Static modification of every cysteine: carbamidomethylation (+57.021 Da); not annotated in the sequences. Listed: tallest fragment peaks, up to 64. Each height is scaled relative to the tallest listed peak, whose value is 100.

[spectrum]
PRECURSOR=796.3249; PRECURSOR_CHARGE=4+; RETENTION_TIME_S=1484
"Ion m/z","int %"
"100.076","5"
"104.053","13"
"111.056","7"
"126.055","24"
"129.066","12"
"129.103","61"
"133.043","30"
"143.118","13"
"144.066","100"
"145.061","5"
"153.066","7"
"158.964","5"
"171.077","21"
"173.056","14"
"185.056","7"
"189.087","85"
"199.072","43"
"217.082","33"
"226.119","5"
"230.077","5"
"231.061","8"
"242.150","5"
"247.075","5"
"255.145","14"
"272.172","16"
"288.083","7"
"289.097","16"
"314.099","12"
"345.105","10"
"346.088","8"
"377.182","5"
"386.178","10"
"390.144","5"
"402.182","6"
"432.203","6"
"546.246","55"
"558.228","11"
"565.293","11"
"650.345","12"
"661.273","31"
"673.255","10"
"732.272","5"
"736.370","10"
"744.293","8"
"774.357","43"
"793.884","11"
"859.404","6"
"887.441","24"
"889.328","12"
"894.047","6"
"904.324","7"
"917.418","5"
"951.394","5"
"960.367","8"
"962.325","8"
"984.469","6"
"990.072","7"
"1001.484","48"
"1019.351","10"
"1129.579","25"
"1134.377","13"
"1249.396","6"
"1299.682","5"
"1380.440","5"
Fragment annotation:
a2: 189.087
y4: 546.246
y8: 1001.484
b2-H2O: 199.072
y6: 774.357
b2: 217.082
y5: 661.273
C(cam) immonium: 133.043
y9: 1129.579
y7: 887.441
y2: 272.172
y2-NH3: 255.145
internal DG: 173.056
M immonium: 104.053
b3-H2O: 314.099
y11²⁺: 650.345
b9: 889.328
y14²⁺: 793.884
y9²⁺: 565.293
y13²⁺: 736.370
internal GDGR: 386.178
internal DGDG: 345.105
internal DD: 231.061
internal DDD: 346.088
b10: 960.367
internal DGD: 288.083
y15²⁺: 859.404
y3: 432.203
internal DN: 230.077
y11: 1299.682
internal DM: 247.075
internal DG-CO: 145.061
Candidate: DTDGDGRGDACDDDMDGDGIKNILDNCPR
Chance of being right: 99%
Mods: only the fixed ones | Explained intensity: 60% | Cleavages seen: 15 of 28 | Species: Mus musculus | Precursor neutral mass: 3181.270 Da

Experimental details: Source species: Mus musculus. Conditions of this sample: material: plantaris tendon; genotype: wild type; treatment: mechanical overload; time: 14 days overload; extract: 4 M guanidine-HCl soluble fraction. Protein digestion was performed with trypsin. The data come from Q Exactive.